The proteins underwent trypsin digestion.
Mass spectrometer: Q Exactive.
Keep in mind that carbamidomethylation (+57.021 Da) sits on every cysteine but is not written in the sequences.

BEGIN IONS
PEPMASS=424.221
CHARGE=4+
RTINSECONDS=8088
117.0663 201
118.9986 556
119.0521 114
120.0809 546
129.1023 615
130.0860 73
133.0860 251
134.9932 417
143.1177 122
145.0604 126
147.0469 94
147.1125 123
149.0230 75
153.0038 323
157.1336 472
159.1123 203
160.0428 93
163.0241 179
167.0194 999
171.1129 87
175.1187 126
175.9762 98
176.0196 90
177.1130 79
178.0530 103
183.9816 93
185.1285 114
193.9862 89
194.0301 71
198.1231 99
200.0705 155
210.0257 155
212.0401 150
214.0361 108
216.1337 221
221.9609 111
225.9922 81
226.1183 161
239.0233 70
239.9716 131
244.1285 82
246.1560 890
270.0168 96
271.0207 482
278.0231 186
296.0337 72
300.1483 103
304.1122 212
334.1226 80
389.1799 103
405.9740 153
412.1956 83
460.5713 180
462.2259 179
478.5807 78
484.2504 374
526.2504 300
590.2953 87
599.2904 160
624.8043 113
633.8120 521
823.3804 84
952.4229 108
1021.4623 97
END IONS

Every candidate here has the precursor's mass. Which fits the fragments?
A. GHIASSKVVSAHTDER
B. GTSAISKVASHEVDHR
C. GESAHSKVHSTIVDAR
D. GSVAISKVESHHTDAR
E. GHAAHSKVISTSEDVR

The answer is D.

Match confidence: 99%
Annotated peaks:
a2 117.0663
b2 145.0604
y1 175.1187
a3 216.1337
b3-H2O 226.1183
b3 244.1285
y2 246.1560
y5++ 300.1483
y7++ 412.1956
y12+++ 460.5713
y4 462.2259
y13+++ 484.2504
y9++ 526.2504
y10++ 590.2953
y5 599.2904
y11-H2O++ 624.8043
y11++ 633.8120
y7 823.3804
y8 952.4229